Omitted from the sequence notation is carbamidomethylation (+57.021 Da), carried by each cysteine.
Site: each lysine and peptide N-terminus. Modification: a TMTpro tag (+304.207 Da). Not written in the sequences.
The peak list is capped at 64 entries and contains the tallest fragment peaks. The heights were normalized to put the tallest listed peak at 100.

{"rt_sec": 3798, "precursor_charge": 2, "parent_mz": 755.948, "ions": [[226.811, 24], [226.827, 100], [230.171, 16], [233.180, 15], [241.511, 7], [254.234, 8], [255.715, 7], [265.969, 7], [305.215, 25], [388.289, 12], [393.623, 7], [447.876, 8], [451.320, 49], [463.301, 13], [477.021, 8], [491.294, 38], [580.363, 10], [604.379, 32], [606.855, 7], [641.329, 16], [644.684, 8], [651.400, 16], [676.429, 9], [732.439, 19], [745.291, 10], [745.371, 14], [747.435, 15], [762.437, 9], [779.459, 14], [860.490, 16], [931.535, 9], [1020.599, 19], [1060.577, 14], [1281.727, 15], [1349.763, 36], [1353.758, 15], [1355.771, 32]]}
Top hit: WLQQAEK (prob. 0.99)
Modified residues: only the fixed ones
Molecular formula: C57[13C]14H113N13[15N]4O18
Matched intensity: 44%
Observed mass: 1509.881 Da
Residues whose order the peaks leave open: none
Peaks accounted for: y1 (451.320), b1 (491.294), b2 (604.379), tag ion (305.215), b3 (732.439), y6 (1020.599), b4 (860.490), y3 (651.400), prec-NH3++ (747.435), b6 (1060.577), y4 (779.459), a1 (463.301), y2 (580.363), y4-NH3 (762.437), b5 (931.535)

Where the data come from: The peptides result from digestion with trypsin. Spectra were acquired on Orbitrap Fusion Lumos.